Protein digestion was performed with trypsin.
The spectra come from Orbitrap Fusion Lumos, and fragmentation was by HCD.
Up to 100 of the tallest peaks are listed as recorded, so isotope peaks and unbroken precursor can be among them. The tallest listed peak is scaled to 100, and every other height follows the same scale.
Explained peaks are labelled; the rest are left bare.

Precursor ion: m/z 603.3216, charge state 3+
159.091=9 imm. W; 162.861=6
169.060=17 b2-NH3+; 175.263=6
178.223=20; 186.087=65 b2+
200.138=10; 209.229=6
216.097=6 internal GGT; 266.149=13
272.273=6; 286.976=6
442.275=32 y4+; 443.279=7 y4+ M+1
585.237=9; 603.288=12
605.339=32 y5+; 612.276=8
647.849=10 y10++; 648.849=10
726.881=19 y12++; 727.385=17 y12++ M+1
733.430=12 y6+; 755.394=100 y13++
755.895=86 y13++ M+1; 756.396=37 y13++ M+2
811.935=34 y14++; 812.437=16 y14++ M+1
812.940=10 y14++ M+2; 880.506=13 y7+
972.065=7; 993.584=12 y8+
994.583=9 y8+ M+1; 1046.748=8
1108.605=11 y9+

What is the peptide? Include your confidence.
ANIGGTWDLFKYPGIR, 99%

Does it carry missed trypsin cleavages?
1 skipped, after K11.

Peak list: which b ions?
b2.